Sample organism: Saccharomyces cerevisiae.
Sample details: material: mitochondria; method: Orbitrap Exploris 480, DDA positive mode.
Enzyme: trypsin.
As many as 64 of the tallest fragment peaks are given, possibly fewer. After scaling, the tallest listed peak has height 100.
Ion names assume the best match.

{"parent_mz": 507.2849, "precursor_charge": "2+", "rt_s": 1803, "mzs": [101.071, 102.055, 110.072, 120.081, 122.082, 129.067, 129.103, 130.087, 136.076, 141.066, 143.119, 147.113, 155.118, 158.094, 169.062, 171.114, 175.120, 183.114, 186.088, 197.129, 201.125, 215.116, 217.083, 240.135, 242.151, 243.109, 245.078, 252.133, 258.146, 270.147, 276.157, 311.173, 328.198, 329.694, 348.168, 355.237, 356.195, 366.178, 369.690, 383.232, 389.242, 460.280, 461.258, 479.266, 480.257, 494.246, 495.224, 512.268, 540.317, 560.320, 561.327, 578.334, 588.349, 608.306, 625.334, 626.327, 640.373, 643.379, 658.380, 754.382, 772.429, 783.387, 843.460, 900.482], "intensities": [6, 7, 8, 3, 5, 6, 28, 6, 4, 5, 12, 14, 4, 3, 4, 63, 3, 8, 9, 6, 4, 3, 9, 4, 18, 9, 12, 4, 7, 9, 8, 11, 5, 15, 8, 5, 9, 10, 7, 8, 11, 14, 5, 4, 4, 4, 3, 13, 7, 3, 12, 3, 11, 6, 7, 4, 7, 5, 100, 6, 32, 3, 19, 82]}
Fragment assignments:
147.113 y1
276.157 y2
389.242 y3
460.280 y4
561.327 y5
658.380 y6
329.694 y6^2
772.429 y7
843.460 y8
900.482 y9
171.114 b2
242.151 b3
356.195 b4
625.334 b7
129.103 y1-18
130.087 y1-17
258.146 y2-18
640.373 y6-18
608.306 b7-17
143.119 a2
328.198 a4
101.071 int. GA-28
129.067 int. GA
158.094 int. AN-28
186.088 int. AN
243.109 int. GAN
252.133 int. PTA-18
270.147 int. PTA
383.232 int. PTAL
102.055 imm(E)
Proposed sequence: IGANPTALEK
Match probability: 99%
Formula: C44H76N12O15
Calculated monoisotopic mass: 1012.5553 Da
Precursor error: -0.1 ppm
Explained intensity: 73%
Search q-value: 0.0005
Source protein: Thioredoxin-3, mitochondrial (TRX3, P25372)
Protein positions: 113-122
Residues the ladder does not order: none